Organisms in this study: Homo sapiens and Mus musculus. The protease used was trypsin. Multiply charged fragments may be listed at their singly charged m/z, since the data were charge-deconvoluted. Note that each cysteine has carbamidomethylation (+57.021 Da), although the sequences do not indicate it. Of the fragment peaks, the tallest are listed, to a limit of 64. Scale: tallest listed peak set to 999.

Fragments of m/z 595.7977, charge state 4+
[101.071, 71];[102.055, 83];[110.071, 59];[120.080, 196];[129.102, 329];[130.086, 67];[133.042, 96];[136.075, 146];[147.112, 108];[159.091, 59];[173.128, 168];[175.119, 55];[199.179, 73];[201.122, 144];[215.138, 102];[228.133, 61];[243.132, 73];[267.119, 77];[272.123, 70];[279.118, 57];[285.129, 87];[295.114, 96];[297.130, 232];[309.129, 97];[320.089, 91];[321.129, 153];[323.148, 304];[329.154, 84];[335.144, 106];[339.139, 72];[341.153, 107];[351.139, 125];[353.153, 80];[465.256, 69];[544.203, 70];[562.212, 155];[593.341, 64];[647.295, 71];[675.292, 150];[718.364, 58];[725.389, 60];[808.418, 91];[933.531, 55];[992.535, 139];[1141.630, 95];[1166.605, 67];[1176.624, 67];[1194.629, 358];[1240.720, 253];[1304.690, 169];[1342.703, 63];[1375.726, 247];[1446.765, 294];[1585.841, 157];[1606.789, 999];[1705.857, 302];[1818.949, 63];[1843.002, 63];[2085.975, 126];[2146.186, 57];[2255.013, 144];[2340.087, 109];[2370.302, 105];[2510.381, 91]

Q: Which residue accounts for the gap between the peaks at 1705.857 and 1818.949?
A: Subtraction gives 113.092, which matches the residue mass of leucine or isoleucine (L/I) (113.084).

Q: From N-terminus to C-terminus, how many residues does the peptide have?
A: Peptide length = 21 residues.

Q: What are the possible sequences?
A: IEGDM[Oxidation]IVCAAYAHELPKYGVK
P(correct): 99%
Competing matches: none close

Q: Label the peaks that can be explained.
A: [(147.112, "y1 +K"), (933.531, "y8"), (1141.630, "y10 +AH"), (1304.690, "y11 +Y"), (1375.726, "y12 +A"), (1446.765, "y13 +A"), (1606.789, "y14 +C"), (1705.857, "y15 +V"), (1818.949, "y16 +I"), (243.132, "b2 +IE"), (562.212, "b5 +GDM[Oxidation]"), (675.292, "b6 +I"), (129.102, "y1-H2O"), (130.086, "y1-NH3"), (544.203, "b5-H2O"), (215.138, "a2"), (320.089, "internal-GDM[Oxidation]"), (102.055, "E immonium"), (110.071, "H immonium"), (133.042, "C(cam) immonium"), (136.075, "Y immonium")]

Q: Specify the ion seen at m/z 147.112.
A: The ion y1 accounts for m/z 147.112: the last residue (K), charge 1+.

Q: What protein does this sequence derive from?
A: Large ribosomal subunit protein uL18 (RPL5, P46777, Homo sapiens), residues 69 to 89; the same sequence is also encoded elsewhere (other genes: 1).